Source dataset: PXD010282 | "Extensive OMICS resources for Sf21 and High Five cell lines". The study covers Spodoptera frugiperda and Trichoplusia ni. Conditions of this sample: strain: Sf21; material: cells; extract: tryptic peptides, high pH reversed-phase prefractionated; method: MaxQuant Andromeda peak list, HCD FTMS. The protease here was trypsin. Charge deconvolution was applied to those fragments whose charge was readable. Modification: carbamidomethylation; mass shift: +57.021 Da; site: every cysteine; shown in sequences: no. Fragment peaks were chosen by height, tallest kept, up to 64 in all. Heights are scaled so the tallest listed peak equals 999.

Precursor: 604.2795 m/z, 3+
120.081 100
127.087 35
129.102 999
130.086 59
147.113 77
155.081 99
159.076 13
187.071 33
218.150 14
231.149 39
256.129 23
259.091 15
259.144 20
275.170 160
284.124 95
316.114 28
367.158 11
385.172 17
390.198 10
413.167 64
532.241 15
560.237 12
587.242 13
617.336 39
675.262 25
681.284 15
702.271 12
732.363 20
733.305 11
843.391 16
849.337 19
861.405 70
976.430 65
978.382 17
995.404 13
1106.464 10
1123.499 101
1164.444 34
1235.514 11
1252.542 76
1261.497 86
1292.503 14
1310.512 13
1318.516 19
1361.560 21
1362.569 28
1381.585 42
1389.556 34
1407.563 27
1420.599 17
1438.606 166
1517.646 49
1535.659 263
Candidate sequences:
* FKPGEEFDEDRADGAK | 0.99
Mods: none
Molecular formula: C78H115N21O29
Explained intensity: 85%
Bond coverage: 13 of 15
Measured neutral mass: 1809.817 Da
Fragment ions: imm. F = 120.081; PG-CO internal = 127.087; y1-H2O = 129.102; y1-NH3 = 130.086; y1 = 147.113; PG internal = 155.081; GE-CO internal = 159.076; GE internal = 187.071; y2 = 218.150; EE internal = 259.091; b2-NH3 = 259.144; y3 = 275.170; PGE internal = 284.124; GEE internal = 316.114; y4 = 390.198; PGEE internal = 413.167; PGEEF internal = 560.237; y6 = 617.336; PGEEFD internal = 675.262; y7 = 732.363; y8-H2O = 843.391; y8 = 861.405; y9 = 976.430; y10-NH3 = 1106.464; y10 = 1123.499; y11-NH3 = 1235.514; y11 = 1252.542; y12 = 1381.585; y13-H2O = 1420.599; y13 = 1438.606; y14-H2O = 1517.646; y14 = 1535.659